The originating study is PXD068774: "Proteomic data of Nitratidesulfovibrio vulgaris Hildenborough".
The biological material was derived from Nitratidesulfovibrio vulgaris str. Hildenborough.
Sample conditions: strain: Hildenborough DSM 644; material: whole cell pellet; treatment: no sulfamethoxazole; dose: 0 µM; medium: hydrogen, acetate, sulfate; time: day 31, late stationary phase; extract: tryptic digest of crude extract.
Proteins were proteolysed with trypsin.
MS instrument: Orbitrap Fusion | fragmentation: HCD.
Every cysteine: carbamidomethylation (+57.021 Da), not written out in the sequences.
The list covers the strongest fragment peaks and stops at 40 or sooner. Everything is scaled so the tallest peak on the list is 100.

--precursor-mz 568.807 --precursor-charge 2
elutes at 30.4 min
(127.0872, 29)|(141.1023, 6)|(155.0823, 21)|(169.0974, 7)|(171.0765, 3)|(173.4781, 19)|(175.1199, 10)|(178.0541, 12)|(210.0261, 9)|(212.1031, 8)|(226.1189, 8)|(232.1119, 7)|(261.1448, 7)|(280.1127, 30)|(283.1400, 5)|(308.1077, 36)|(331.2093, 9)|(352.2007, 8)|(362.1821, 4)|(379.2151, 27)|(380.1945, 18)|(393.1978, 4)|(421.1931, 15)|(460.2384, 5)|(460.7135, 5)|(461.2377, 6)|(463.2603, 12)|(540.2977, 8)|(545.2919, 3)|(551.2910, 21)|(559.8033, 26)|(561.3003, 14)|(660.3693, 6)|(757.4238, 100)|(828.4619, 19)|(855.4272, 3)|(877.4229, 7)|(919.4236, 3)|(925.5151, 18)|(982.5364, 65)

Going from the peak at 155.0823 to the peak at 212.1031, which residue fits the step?
A difference of 57.0208 is observed; it matches glycine (G), residue mass 57.0215.

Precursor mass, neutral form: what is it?
That works out to 1135.599 Da: (m/z − 1.00728) × 2.

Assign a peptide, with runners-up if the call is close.
1. GPGPAPVTEGVR | 99%

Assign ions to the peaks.
y_1 175.1199 | y_3 331.2093 | y_5 561.3003 | y_6 660.3693 | y_7 757.4238 | y_7++ 379.2151 | y_8 828.4619 | y_9 925.5151 | y_9++ 463.2603 | y_10 982.5364 | y_11++ 540.2977 | b_2 155.0823 | b_3 212.1031 | b_5 380.1945 | b_5-H2O 362.1821 | a_2 127.0872 | a_5 352.2007 | prec-H2O++ 559.8033 | int(PA-CO) 141.1023 | int(PA) 169.0974 | int(GPA) 226.1189